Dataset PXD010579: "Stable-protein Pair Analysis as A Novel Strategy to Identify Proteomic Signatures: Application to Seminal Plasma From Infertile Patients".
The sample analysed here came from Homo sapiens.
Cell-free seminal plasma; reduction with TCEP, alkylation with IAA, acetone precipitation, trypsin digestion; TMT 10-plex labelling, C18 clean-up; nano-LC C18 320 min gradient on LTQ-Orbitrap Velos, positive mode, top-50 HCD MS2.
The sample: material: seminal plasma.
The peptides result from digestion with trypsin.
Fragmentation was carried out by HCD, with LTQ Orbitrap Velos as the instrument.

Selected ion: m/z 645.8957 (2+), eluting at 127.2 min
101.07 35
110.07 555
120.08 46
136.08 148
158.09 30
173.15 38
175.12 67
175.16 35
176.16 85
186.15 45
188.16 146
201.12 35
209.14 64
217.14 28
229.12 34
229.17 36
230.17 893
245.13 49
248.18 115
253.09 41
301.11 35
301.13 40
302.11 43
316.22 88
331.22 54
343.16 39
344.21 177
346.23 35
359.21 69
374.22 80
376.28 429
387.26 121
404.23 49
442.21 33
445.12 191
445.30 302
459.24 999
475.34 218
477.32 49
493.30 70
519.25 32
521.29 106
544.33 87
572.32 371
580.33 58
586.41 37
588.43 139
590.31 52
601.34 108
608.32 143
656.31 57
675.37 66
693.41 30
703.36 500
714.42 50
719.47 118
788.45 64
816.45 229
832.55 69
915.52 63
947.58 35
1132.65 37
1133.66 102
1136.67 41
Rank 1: (tmt)-NDIMLVK(tmt)
Match probability: 99%
Could also be: nothing close
Calculated mass: 1289.7783 Da
Precursor mass error: -1.1 ppm
Intensity explained: 57%
Backbone bonds with an ion: 6 of 6
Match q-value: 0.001
Stretches of unproven order: none
Ions assigned: 376.28 (y1+); 475.34 (y2+); 588.43 (y3+); 719.47 (y4+); 832.55 (y5+); 947.58 (y6+); 344.21 (b1+); 459.24 (b2+); 572.32 (b3+); 703.36 (b4+); 816.45 (b5+); 915.52 (b6+); 442.21 (b2-NH3+); 316.22 (a1+); 544.33 (a3+); 675.37 (a4+); 788.45 (a5+); 201.12 (internal-DI-CO); 217.14 (internal-IM-CO); 229.12 (internal-DI); 245.13 (internal-IM); 230.17 (intact tag)